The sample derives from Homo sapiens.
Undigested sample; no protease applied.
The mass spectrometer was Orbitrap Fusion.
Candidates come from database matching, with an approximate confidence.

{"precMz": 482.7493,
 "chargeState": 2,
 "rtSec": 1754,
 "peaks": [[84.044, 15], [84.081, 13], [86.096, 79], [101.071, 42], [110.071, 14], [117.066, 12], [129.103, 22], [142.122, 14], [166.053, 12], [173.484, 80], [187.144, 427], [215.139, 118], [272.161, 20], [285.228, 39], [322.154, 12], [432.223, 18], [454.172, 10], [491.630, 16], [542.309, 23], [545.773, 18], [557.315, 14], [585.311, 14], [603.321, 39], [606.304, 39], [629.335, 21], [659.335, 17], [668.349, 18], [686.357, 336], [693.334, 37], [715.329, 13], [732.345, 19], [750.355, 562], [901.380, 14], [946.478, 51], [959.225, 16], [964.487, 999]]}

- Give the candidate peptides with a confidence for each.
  {"TLGSGNLRM(ox)": 0.99}

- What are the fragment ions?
  y1 166.053, y2 322.154, y5 606.304, y6 693.334, y7 750.355, y8^2 432.223, b2 215.139, b3 272.161, y5-64 542.309, y6-64 629.335, y7-64 686.357, y7-18 732.345, a2 187.144, precursor 964.487, imm L/I 86.096

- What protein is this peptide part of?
  MOB kinase activator 1B (MOB1B, Q7L9L4), residues 35 to 43.